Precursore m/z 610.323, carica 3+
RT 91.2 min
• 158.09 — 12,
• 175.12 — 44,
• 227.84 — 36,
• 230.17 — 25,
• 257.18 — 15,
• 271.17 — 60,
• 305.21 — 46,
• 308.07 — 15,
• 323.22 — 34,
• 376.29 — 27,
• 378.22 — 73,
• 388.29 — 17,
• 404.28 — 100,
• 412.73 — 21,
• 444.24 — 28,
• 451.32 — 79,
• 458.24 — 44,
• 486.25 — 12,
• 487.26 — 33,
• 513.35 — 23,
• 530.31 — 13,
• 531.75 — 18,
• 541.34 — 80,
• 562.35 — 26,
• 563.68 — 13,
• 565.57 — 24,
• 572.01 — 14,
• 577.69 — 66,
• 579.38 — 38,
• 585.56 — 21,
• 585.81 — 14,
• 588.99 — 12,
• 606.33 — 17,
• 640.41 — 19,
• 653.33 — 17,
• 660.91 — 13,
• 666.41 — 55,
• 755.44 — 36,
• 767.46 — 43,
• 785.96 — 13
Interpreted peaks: 451.32 is y1; 579.38 is y2; 666.41 is y3; 767.46 is y4; 404.28 is b1; 541.34 is b2; 271.17 is b2²⁺; 640.41 is b3; 755.44 is b4; 378.22 is b4²⁺; 458.24 is b5²⁺; 531.75 is b6²⁺; 562.35 is y2-NH3; 376.29 is a1; 513.35 is a2; 588.99 is precursor-CH4SO³⁺; 308.07 is int C(cam)M(ox); 305.21 is cleaved tag
Peptide: (tmtpro)-VHVDC(cam)M(ox)TSQK(tmtpro)
Confidence: 99%
PTMs: a TMTpro tag on the N-terminus, carbamidomethylation on C5, oxidation on M6 and a TMTpro tag on K10
Theoretical neutral mass: 1827.9468 Da
Intensity explained: 61%
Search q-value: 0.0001
Source protein: Multifunctional protein CAD (CAD, P27708)
Residues: 1451-1460
Protein's organism: Homo sapiens
Neutral mass: 1827.947 Da
Residues whose order the peaks leave open: none

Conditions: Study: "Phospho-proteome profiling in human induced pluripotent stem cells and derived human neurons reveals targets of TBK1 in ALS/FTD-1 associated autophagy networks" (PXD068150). The sample was sourced from Homo sapiens. Sample details: method: TMTpro 18-plex, Orbitrap HCD MS2. Protease for the digest: trypsin. The technique used to fragment the peptides was HCD.